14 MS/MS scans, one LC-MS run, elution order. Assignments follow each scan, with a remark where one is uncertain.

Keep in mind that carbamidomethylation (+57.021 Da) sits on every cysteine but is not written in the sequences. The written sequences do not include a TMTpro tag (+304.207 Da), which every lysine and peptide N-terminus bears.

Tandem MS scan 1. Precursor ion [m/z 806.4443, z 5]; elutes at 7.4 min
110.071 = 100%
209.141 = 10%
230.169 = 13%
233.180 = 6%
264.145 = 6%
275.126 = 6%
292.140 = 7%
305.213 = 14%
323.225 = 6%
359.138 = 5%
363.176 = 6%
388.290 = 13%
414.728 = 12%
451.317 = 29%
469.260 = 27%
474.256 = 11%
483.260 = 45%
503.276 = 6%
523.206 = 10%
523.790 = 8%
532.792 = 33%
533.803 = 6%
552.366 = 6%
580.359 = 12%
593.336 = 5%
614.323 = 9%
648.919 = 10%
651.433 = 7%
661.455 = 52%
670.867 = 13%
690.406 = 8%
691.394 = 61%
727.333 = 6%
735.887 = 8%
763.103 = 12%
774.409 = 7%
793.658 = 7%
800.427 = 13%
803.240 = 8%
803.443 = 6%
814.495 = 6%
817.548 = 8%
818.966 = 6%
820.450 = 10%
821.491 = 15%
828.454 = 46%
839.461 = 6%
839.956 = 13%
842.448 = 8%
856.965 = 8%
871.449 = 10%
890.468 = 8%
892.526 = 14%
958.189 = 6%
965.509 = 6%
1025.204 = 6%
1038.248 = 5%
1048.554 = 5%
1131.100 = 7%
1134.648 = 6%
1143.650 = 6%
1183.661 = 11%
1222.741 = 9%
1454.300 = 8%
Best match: ALSDHHVYLEGTLLKPNM[Oxidation]VTPGHACPIK with an M+1 precursor
Reliability: 65%
Alternatives: ALSDHHVYLEGTLLKPNMVTP[Oxidation]GHACPIK with an M+1 precursor (prob. 10%); ALSDHHVYLEGTLLKP[Oxidation]NMVTPGHACPIK with an M+1 precursor (prob. 5%); ALSDHHVYLEGTLLKPN[Deamidated]M[Oxidation]VTPGHACPIK (prob. 5%)
Species: Homo sapiens
Peak identities (first sequence): 110.071 = imm H, 275.126 = int HH, 292.140 = int PGH, 305.213 = cleaved tag, 359.138 = int PNM[Oxidation], 363.176 = int PGHA, 414.728 = b5++, 451.317 = y1, 474.256 = b6-H2O++, 483.260 = b6++, 523.206 = int PGHAC, 523.790 = b7-H2O++, 532.792 = b7++, 614.323 = b8++, 661.455 = y3, 670.867 = b9++, 691.394 = b4, 763.103 = y15+++, 821.491 = y4, 828.454 = b5, 871.449 = y13++, 892.526 = y5, 965.509 = b6, 1134.648 = b15-H2O++, 1143.650 = b15++, 1183.661 = y8

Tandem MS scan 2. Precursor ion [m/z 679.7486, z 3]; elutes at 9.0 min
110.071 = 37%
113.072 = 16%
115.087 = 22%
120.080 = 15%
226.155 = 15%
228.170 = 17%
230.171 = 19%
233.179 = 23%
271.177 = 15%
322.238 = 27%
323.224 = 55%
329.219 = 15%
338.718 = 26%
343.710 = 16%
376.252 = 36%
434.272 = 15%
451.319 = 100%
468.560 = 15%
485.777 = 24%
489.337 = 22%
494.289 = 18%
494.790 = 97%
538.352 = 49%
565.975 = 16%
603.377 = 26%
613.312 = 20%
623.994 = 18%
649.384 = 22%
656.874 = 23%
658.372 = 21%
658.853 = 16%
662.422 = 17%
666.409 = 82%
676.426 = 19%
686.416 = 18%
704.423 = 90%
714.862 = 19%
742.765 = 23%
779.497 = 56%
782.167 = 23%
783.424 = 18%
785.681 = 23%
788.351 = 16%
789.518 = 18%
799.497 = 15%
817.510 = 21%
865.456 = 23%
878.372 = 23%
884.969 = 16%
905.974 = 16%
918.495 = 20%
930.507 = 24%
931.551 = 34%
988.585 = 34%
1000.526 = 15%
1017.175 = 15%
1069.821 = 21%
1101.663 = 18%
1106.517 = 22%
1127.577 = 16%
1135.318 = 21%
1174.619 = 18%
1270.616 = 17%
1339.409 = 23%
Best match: AINTLNGLRLQSK with an M+1 precursor
Reliability: 85%
Molecular formula: C77[13C]14H160N22[15N]4O25
Theoretical neutral mass: 2035.2399 Da
Species: Homo sapiens
Peak identities: 376.252 = b1, 451.319 = y1, 489.337 = b2, 538.352 = y2, 603.377 = b3, 649.384 = y3-NH3, 666.409 = y3, 686.416 = b4-H2O, 704.423 = b4, 779.497 = y4, 789.518 = a5, 799.497 = b5-H2O, 817.510 = b5, 931.551 = b6, 988.585 = b7, 1101.663 = b8

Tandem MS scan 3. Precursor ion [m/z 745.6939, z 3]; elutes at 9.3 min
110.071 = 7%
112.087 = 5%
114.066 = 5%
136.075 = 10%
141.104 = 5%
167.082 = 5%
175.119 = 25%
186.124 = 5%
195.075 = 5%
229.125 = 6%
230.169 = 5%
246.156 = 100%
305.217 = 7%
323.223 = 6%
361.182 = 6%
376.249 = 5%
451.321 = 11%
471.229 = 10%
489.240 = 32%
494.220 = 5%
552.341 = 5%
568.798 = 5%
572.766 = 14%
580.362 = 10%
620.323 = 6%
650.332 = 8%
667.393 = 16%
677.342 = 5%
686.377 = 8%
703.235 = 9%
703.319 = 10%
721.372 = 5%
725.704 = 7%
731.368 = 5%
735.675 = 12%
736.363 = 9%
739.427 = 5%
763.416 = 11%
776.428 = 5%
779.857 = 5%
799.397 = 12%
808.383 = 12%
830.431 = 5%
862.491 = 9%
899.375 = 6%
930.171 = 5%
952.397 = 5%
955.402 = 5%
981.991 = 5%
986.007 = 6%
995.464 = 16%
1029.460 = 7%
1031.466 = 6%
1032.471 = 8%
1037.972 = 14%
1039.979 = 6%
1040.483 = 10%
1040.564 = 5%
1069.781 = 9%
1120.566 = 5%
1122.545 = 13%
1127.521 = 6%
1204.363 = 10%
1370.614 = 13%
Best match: AEDGSVIDYELIDQDAR + a sodium ion in place of a proton (+21.982 Da) (site open)
Reliability: 90%
Species: Homo sapiens
Peak identities: 112.087 = imm R-NH3, 136.075 = imm Y, 175.119 = y1, 246.156 = y2, 361.182 = y3, 376.249 = b1, 471.229 = y4-H2O, 489.240 = y4, 620.323 = b3, 677.342 = b4, 736.363 = y12++, 779.857 = y13++, 808.383 = y14++, 830.431 = y7, 1122.545 = y9

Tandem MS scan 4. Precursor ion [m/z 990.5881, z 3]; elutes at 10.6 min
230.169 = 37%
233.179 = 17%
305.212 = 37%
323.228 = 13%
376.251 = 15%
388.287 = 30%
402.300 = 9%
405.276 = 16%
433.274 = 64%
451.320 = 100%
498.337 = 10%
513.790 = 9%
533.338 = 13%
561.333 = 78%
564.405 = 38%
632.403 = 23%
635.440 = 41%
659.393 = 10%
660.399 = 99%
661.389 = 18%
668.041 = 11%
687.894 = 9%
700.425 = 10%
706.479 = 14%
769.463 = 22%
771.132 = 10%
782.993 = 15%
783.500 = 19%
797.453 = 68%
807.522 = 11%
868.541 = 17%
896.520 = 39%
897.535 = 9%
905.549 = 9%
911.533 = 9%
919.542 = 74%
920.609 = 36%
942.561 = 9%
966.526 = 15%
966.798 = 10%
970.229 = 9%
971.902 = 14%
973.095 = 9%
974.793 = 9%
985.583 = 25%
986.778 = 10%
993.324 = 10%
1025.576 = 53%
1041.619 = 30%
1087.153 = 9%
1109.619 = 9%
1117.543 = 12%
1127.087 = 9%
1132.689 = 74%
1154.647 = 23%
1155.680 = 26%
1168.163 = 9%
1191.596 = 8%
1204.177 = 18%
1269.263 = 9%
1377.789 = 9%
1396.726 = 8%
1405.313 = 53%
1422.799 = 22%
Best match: QQVHVELD[Dehydrated]VAKPDLTAALK
Reliability: 65%
Alternatives: QQVHVE[Dehydrated]LDVAKPDLTAALK (prob. 20%)
Species: Homo sapiens
Peak identities (first sequence): 305.212 = cleaved tag, 405.276 = a1, 433.274 = b1, 451.320 = y1, 533.338 = a2, 561.333 = b2, 564.405 = y2, 632.403 = a3, 635.440 = y3, 660.399 = b3, 706.479 = y4, 769.463 = a4, 782.993 = y9++, 783.500 = y9++ iso1, 797.453 = b4, 807.522 = y5, 896.520 = b5, 919.542 = b11++, 920.609 = y6, 973.095 = y13++, 1025.576 = b6, 1087.153 = y15++, 1132.689 = y8, 1155.680 = y16++, 1168.163 = b16++, 1269.263 = y18++

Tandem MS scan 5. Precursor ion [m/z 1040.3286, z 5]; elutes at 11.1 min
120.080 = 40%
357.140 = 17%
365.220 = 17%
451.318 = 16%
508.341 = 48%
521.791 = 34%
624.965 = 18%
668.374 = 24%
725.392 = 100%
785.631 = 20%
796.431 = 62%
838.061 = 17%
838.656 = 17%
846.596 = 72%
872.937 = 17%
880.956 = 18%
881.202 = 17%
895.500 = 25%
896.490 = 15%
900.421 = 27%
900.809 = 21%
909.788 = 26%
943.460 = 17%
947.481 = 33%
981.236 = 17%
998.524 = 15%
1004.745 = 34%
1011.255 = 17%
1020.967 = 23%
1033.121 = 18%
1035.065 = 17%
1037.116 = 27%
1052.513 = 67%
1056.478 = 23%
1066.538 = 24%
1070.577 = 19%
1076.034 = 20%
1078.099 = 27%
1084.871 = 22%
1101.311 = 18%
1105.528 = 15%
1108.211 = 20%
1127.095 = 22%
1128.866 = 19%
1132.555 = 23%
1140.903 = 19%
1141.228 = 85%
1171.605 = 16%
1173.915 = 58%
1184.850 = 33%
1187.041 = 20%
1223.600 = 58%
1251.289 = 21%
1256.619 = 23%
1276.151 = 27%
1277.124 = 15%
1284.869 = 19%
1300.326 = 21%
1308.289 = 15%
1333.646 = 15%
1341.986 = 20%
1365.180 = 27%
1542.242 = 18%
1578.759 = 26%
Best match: CLATPCHTSGHICYFVSKPGGSEPPAVFTGDTLFVAGCGK with an M+2 precursor
Reliability: 90%
Molecular formula: C212[13C]21H359N53[15N]6O66S4
Theoretical neutral mass: 5194.5959 Da
Species: Homo sapiens
Peak identities: 120.080 = imm F, 365.220 = int PPAV, 451.318 = y1, 508.341 = y2, 521.791 = y7++, 668.374 = y3, 725.392 = y4, 796.431 = y5, 895.500 = y6, 900.421 = b13++, 1052.513 = b23+++, 1084.871 = b24+++, 1140.903 = b26+++, 1173.915 = b27+++, 1256.619 = b29+++

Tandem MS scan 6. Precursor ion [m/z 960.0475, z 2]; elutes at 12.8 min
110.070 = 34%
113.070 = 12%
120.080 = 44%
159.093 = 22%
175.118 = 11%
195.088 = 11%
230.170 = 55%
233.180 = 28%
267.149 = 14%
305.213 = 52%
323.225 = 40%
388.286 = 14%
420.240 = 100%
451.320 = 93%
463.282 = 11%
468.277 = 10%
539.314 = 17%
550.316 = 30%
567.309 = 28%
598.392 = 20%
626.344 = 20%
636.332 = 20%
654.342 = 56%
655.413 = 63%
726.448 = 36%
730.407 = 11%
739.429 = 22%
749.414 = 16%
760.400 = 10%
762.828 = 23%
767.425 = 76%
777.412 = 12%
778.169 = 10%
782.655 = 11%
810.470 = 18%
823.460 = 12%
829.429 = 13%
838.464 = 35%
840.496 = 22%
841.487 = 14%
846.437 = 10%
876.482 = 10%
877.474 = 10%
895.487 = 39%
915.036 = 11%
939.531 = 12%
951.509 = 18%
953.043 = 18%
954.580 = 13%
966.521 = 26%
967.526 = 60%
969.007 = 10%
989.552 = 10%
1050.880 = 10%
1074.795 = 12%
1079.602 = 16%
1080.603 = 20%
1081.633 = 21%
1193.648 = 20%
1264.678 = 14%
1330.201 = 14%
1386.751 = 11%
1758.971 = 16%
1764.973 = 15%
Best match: DFSLAGALNAGFK
Reliability: 99%
Molecular formula: C76[13C]14H141N17[15N]4O24
Theoretical neutral mass: 1918.0809 Da
Precursor mass error: -0.3 ppm
Species: Homo sapiens
Peak identities: 120.080 = imm F, 305.213 = cleaved tag, 420.240 = b1, 451.320 = y1, 539.314 = a2, 567.309 = b2, 598.392 = y2, 626.344 = a3, 636.332 = b3-H2O, 654.342 = b3, 655.413 = y3, 726.448 = y4, 739.429 = a4, 749.414 = b4-H2O, 767.425 = b4, 810.470 = a5, 823.460 = y5-NH3, 838.464 = b5, 840.496 = y5, 877.474 = b6-H2O, 895.487 = b6, 966.521 = b7, 1079.602 = b8, 1080.603 = b8 iso1, 1081.633 = y8, 1193.648 = b9, 1264.678 = b10

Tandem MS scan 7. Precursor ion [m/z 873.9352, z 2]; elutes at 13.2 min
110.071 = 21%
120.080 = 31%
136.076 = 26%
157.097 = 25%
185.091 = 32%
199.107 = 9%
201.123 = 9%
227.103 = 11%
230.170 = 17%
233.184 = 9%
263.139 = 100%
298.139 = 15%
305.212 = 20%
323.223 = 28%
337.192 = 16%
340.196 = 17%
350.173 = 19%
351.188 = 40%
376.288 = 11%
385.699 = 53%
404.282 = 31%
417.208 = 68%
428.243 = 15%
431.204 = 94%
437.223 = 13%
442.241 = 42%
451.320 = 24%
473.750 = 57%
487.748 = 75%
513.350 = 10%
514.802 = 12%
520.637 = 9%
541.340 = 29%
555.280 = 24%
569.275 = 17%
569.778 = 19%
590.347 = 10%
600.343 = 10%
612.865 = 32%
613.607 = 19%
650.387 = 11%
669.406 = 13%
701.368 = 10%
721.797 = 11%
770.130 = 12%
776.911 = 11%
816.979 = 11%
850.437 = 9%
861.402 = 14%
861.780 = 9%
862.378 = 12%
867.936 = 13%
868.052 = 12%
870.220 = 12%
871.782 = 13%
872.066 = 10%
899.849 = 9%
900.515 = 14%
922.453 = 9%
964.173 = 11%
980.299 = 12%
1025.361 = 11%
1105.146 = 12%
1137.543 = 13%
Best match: VHCCLYFISPF
Reliability: 99%
Molecular formula: C76[13C]7H120N16[15N]2O19S2
Theoretical neutral mass: 1745.8594 Da
Precursor mass error: -2.0 ppm
Peak identities: 110.071 = imm H, 120.080 = imm F, 136.076 = imm Y, 263.139 = y2, 305.212 = cleaved tag, 350.173 = y3, 376.288 = a1, 404.282 = b1, 487.748 = b5++, 513.350 = a2, 541.340 = b2, 569.275 = b6++, 569.778 = b6++ iso1, 701.368 = b3, 861.402 = b4, 1137.543 = b6

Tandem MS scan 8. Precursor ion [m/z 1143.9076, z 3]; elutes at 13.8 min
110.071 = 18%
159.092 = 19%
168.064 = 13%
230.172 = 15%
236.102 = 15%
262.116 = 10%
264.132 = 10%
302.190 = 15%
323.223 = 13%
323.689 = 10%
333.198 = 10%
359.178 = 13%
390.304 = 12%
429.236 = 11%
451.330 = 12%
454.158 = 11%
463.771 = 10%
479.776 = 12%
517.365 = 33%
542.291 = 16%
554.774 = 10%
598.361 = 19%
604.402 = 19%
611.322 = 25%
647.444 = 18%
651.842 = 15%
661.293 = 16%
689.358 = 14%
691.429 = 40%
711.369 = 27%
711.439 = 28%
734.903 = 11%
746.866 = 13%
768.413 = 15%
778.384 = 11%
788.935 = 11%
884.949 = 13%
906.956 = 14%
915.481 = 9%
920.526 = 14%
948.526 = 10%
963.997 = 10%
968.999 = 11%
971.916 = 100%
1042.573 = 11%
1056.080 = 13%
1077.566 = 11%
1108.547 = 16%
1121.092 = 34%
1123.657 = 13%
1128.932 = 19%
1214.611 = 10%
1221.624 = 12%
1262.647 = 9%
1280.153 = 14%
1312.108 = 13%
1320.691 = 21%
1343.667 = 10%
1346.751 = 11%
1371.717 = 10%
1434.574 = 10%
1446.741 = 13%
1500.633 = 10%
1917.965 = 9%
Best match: LVSSPCCIVTSTYGWTAN[Deamidated]MERIM[Oxidation]K
Reliability: 80%
Peak identities: 159.092 = imm W, 390.304 = a1, 517.365 = b2, 598.361 = y2, 604.402 = b3, 647.444 = y3-CH4SO, 691.429 = b4, 711.439 = y3, 948.526 = b6, 1108.547 = b7, 1221.624 = b8, 1320.691 = b9

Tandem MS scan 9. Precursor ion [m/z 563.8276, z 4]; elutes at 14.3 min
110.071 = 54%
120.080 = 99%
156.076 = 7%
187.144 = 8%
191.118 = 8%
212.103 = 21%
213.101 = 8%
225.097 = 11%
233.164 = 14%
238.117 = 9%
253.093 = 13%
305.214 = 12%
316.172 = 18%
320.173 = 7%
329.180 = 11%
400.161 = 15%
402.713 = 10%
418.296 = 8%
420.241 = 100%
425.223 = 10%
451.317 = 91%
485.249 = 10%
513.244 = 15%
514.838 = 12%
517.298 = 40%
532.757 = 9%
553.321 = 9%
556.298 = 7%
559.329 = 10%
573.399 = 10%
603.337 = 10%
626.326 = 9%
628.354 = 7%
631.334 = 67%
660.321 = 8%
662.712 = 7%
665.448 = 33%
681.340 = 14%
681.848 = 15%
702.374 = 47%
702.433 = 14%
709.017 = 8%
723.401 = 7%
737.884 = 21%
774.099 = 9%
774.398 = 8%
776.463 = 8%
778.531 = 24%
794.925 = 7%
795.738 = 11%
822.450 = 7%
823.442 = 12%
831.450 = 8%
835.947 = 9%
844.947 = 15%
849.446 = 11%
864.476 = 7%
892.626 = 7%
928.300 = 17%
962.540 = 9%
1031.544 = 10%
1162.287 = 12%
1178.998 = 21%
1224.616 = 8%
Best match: DPNAFLFDHLLTLK
Reliability: 99%
Molecular formula: C94[13C]14H168N20[15N]4O27
Theoretical neutral mass: 2251.2862 Da
Precursor mass error: -2.2 ppm
Species: Homo sapiens
Peak identities: 110.071 = imm H, 120.080 = imm F, 212.103 = int PN, 225.097 = int DH-CO, 253.093 = int DH, 305.214 = cleaved tag, 400.161 = int FDH, 420.241 = b1, 451.317 = y1, 513.244 = int LFDH, 514.838 = y6++, 517.298 = b2, 559.329 = precursor-H2O++++, 603.337 = a3, 631.334 = b3, 665.448 = y3, 681.340 = b9++, 681.848 = b9++ iso1, 702.374 = b4, 702.433 = y9++, 737.884 = b10++, 778.531 = y4, 835.947 = b12-H2O++, 844.947 = b12++, 849.446 = b5, 1224.616 = b8

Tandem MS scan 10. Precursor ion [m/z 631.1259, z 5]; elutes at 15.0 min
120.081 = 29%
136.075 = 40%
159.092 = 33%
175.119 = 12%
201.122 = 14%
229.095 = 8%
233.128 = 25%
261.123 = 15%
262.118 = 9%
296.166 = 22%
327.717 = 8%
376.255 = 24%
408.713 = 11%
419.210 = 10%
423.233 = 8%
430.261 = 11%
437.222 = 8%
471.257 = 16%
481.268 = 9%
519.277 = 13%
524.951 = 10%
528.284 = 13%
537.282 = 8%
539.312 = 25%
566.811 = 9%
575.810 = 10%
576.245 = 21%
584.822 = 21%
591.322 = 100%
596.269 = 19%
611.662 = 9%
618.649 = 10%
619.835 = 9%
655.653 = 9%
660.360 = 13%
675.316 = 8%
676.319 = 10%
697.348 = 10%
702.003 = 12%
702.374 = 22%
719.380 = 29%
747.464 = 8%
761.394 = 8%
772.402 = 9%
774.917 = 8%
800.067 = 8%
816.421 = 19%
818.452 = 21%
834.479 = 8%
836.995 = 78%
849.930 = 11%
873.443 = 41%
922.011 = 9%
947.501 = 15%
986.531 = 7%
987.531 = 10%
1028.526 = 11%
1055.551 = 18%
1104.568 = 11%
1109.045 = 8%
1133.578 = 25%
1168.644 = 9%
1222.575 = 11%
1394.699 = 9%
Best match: AYYNGISLFNNPVPYWEVQPATFR with an M+1 precursor
Reliability: 98%
Molecular formula: C144[13C]7H213N33[15N]2O39
Theoretical neutral mass: 3149.5935 Da
Species: Homo sapiens
Peak identities: 120.081 = imm F, 136.075 = imm Y, 159.092 = imm W, 175.119 = y1, 201.122 = int IS, 229.095 = int NN, 233.128 = int PY-CO, 261.123 = int PY, 262.118 = int FN, 296.166 = y5++, 376.255 = b1, 423.233 = y3, 539.312 = b2, 576.245 = int PYWE, 591.322 = y5, 675.316 = int PYWEV, 676.319 = int PYWEV iso1, 697.348 = y11++, 702.374 = b3, 719.380 = y6, 816.421 = b4, 818.452 = y7, 873.443 = b5, 947.501 = y8, 986.531 = b6, 987.531 = b6 iso1, 1055.551 = b7-H2O, 1133.578 = y9, 1168.644 = b8-H2O

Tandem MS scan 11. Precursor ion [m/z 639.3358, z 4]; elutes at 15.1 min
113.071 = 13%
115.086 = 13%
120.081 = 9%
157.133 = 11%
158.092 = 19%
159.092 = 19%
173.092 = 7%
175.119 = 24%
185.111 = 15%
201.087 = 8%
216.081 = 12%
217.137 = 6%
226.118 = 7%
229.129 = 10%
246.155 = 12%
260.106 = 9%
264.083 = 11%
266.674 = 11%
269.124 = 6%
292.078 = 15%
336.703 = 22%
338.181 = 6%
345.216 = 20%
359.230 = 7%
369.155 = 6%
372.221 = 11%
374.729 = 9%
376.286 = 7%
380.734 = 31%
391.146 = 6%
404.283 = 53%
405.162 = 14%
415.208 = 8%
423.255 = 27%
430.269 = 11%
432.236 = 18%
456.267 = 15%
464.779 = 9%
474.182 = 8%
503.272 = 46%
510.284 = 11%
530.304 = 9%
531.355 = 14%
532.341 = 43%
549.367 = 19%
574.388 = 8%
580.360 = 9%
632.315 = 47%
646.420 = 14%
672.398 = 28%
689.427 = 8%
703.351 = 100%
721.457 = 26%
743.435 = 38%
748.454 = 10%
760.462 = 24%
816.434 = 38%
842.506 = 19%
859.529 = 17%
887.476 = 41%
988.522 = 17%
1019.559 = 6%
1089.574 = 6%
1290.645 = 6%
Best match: VQ[Deamidated]RAVCMLSNTTAIAEAWAR with an M+1 precursor
Reliability: 90%
Molecular formula: C103[13C]7H182N30[15N]2O33S2
Theoretical neutral mass: 2552.3164 Da
Peak identities: 158.092 = y1-NH3, 159.092 = imm W, 173.092 = int TA, 175.119 = y1, 201.087 = int AE, 229.129 = y2-NH3, 246.155 = y2, 260.106 = int VC, 264.083 = int CM-CO, 292.078 = int CM, 336.703 = b3-NH3++, 345.216 = b3++, 372.221 = b4-NH3++, 376.286 = a1, 380.734 = b4++, 391.146 = int VCM, 404.283 = b1, 405.162 = int CML, 415.208 = y3-NH3, 430.269 = b5++, 432.236 = y3, 503.272 = y4, 510.284 = b6++, 632.315 = y5, 672.398 = b3-NH3, 689.427 = b3, 703.351 = y6, 743.435 = b4-NH3, 760.462 = b4, 816.434 = y7, 842.506 = b5-NH3, 859.529 = b5, 887.476 = y8, 988.522 = y9, 1019.559 = b6, 1089.574 = y10, 1290.645 = y12

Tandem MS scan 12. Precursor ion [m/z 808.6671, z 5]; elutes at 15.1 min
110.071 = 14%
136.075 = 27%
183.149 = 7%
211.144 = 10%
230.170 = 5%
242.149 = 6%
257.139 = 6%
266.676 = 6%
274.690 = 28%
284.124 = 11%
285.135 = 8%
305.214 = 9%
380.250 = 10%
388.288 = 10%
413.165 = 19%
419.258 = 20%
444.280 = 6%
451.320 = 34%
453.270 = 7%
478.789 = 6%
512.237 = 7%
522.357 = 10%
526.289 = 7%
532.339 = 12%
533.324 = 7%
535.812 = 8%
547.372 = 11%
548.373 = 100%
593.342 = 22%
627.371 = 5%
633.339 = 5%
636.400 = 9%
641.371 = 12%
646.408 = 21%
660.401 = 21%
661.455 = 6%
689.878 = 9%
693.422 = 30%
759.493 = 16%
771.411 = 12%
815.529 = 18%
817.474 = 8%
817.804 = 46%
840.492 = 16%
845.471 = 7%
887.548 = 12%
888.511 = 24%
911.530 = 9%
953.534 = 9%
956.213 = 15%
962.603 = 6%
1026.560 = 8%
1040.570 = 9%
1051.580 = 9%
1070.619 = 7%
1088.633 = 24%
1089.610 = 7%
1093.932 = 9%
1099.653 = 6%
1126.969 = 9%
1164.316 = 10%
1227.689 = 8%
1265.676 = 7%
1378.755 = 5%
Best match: NLQLDYVDLYLIHFPVSVKPGEEVIPK with an M+1 precursor
Reliability: 90%
Molecular formula: C172[13C]21H304N36[15N]6O50
Theoretical neutral mass: 4037.3063 Da
Peak identities: 110.071 = imm H, 136.075 = imm Y, 183.149 = int IP-CO, 211.144 = int IP, 242.149 = int LQ, 257.139 = int HF-CO, 274.690 = y2++, 284.124 = int PGE, 285.135 = int HF, 305.214 = cleaved tag, 413.165 = int PGEE, 419.258 = b1, 451.320 = y1, 512.237 = int PGEEV, 532.339 = b2, 548.373 = y2, 660.401 = b3, 661.455 = y3, 815.529 = int PVSVK, 888.511 = b5, 956.213 = b19+++, 1026.560 = b14++, 1051.580 = b6, 1126.969 = y24+++, 1164.316 = b25+++, 1265.676 = b8, 1378.755 = b9

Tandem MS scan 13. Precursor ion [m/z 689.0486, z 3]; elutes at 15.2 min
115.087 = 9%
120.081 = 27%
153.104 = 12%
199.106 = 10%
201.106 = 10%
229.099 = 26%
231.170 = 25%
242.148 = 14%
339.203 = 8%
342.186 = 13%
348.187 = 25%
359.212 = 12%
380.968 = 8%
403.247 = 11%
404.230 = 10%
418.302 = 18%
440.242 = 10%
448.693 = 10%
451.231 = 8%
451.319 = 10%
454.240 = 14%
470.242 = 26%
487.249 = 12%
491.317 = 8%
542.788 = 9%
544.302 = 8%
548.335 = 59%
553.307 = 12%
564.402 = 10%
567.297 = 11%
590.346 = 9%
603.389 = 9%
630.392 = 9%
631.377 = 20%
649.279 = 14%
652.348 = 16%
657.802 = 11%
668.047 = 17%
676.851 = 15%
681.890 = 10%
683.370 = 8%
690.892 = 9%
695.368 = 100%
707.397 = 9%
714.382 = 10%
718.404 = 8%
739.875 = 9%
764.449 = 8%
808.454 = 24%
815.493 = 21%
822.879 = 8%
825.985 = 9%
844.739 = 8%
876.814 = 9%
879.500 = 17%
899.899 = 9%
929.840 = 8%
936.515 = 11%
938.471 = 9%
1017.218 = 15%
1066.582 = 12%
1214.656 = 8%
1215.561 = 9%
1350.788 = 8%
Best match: SVGM[Oxidation]IAGGTGITPMLQVI
Reliability: 90%
Molecular formula: C84[13C]7H158N20[15N]2O27S2
Theoretical neutral mass: 2064.1284 Da
Precursor mass error: -2.1 ppm
Species: Homo sapiens
Peak identities: 231.170 = y2, 242.148 = int IAG, 342.186 = int PML, 470.242 = int PMLQ, 491.317 = b2, 548.335 = b3, 631.377 = b4-CH4SO, 683.370 = precursor-NH3+++, 695.368 = b4, 808.454 = b5, 815.493 = b6-CH4SO, 879.500 = b6, 936.515 = b7

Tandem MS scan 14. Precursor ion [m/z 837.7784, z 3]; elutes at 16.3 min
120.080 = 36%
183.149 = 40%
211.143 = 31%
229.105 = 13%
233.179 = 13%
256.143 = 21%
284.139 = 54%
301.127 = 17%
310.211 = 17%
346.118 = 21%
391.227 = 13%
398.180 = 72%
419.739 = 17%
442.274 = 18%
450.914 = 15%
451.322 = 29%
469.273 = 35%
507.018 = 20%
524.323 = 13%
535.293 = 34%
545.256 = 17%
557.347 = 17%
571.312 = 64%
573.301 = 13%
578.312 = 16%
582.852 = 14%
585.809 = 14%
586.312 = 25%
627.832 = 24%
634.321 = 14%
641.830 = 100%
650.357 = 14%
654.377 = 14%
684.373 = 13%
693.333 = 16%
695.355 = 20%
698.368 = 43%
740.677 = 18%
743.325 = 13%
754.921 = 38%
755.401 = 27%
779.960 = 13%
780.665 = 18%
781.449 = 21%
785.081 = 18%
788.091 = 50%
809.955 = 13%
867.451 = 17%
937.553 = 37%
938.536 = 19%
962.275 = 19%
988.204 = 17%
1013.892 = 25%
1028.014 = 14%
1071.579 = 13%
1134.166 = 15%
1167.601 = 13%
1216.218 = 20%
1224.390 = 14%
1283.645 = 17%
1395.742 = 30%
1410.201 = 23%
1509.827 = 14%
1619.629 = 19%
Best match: HEPIGVCGQIIPWNFPLVM
Reliability: 70%
Peak identities: 120.080 = imm F, 310.211 = int PLV, 346.118 = int CGQ, 391.227 = b4++, 398.180 = int PWN, 419.739 = b5++, 442.274 = b1, 469.273 = b6++, 571.312 = b2, 641.830 = b9++, 650.357 = b3-H2O, 698.368 = b10++, 754.921 = b11++, 781.449 = b4, 937.553 = b6, 1395.742 = b10

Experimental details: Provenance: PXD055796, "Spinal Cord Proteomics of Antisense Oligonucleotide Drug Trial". The sample was obtained from Homo sapiens. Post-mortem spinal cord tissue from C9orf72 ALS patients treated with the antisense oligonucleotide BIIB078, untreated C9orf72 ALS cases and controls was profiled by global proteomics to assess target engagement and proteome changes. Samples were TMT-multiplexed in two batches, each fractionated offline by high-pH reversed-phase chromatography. Experimental condition: run type: fraction series; material: spinal cord tissue; extract: high-pH reversed-phase peptide fraction; fraction: 24. Protease used: trypsin. Mass spectrometer: Orbitrap Astral. Fragmentation method: HCD.